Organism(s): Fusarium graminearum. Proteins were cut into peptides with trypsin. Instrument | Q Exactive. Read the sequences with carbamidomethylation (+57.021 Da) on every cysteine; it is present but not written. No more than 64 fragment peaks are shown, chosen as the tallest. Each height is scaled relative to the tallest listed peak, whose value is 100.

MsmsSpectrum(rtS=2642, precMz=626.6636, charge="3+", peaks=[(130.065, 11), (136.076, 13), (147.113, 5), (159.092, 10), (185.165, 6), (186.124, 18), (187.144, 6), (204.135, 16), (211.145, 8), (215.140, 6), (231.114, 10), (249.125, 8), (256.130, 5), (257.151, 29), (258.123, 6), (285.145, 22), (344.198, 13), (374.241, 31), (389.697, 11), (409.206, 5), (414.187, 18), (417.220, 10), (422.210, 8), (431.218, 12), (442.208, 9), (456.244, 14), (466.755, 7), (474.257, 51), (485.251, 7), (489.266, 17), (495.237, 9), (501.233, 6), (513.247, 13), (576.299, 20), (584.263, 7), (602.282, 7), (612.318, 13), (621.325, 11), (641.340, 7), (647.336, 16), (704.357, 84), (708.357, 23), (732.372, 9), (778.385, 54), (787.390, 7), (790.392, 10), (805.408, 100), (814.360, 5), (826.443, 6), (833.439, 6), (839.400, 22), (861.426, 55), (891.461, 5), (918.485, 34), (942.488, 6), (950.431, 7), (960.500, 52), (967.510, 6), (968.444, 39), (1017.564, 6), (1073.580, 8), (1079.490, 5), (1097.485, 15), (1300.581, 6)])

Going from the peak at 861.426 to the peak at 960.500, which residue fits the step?
A residue mass of 99.068, that of valine (V), matches the observed gap of 99.074.

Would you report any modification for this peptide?
None to report.

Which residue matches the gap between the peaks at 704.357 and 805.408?
Here the gap is 101.051, a match for threonine (T) with its residue mass of 101.048.

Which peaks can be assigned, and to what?
immonium Y: 136.076
y(1): 147.113
immonium W: 159.092
y(2)-H2O: 186.124
int. IT-CO: 187.144
y(2): 204.135
int. IT: 215.140
int. PGT: 256.130
int. WA: 258.123
y(4): 374.241
b(8)-H2O(2+): 422.210
b(8)(2+): 431.218
int. PGTW: 442.208
b(5)-H2O: 485.251
y(5): 489.266
int. PGTWA: 513.247
y(6): 576.299
int. PGTWAV: 612.318
y(7): 647.336
y(8): 704.357
y(15)-NH3(2+): 708.357
y(9)-H2O: 787.390
b(7): 790.392
y(9): 805.408
b(8): 861.426
y(10): 918.485
b(9)-H2O: 942.488
b(9): 960.500
y(11): 1017.564
b(10): 1073.580

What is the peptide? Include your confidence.
YGKPGTWAVITGASDGLGK, 0.99

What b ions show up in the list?
b7, b8, b9 and b10.

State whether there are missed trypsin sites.
None present.